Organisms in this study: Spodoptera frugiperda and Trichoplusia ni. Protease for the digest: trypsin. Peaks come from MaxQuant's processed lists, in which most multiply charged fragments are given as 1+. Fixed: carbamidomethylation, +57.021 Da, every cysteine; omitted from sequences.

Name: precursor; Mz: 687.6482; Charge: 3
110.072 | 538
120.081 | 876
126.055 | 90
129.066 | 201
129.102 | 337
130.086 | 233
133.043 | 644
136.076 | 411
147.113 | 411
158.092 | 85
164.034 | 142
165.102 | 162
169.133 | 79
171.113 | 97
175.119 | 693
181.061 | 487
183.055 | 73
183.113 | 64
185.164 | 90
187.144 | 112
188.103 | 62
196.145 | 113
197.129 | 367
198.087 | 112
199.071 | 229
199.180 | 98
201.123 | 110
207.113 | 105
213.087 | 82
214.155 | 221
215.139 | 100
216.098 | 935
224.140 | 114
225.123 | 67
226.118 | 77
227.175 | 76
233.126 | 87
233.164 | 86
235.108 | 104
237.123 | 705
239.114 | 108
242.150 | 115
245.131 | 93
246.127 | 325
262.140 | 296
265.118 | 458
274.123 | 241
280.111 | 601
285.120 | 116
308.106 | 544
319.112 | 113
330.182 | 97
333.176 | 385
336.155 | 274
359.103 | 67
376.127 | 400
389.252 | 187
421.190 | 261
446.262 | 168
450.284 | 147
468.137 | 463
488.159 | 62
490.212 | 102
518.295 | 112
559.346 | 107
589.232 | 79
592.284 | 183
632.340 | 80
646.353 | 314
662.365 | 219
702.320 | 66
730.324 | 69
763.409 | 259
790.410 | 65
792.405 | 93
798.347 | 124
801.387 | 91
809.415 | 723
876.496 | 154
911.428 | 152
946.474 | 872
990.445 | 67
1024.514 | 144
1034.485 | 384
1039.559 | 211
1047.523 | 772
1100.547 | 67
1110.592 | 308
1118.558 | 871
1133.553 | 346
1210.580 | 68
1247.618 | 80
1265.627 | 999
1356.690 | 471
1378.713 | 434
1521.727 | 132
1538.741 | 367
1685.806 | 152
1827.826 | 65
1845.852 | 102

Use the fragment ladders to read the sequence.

Precursor: m/z 687.6482; charge: 3+; neutral mass: 2059.923 Da.

Here is the y series, read from the C-terminus and starting from water plus a proton (19.018):
y1 175.119: +156.101 = R
y3 389.252: +214.133 = possibly L/I + T (order not shown)
y4 518.295: +129.043 = E
y5 646.353: +128.058 = Q
y6 809.415: +163.062 = Y
y7 946.474: +137.059 = H
y8 1047.523: +101.049 = T
y9 1118.558: +71.035 = A
y10 1265.627: +147.069 = F
y11 1378.713: +113.086 = L/I
y12 1538.741: +160.028 = C(+57.02)
y13 1685.806: +147.065 = F
y14 1845.852: +160.046 = C(+57.02)
From: last y ion; to: whole peptide (MH+); difference: 215.08 = possibly N + T, or Q + S (order not shown)

b ions, from the N-terminus, starting at a proton (1.007):
b2 216.098: +215.091 = possibly N + T, or Q + S (order not shown)
b3 376.127: +160.029 = C(+57.02)

The steps fix <215.091>CFCLFATHYQE<214.133>R, where a mass stands for residues that they leave open. Read L as L or I.

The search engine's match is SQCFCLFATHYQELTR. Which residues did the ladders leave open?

- SQ: calculated 215.091, observed 215.091
- LT: calculated 214.132, observed 214.133
Calculated mass 2059.924 Da; observed 2059.923 Da.

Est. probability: 99%
What each peak is:
mz,ion
1265.627,y10
216.098,b2
120.081,imm F
946.474,y7
1118.558,y9
1047.523,y8
809.415,y6
175.119,y1
133.043,imm C(cam)
280.111,int. CF-CO
308.106,int. CF
110.072,imm H
468.137,int. CFC
1378.713,y11
136.076,imm Y
376.127,b3
197.129,int. LT-H2O
1538.741,y12
246.127,int. CL-CO
646.353,y5
421.190,int. FCL
274.123,int. CL
199.071,b2-NH3
389.252,y3
1685.806,y13
1521.727,y12-NH3
518.295,y4
187.144,int. LT-CO
198.087,b2-H2O
239.114,int. TH
1845.852,y14
215.139,int. LT
158.092,y1-NH3
1247.618,y10-H2O
1100.547,y9-H2O
359.103,b3-NH3
1827.826,y14-H2O
188.103,a2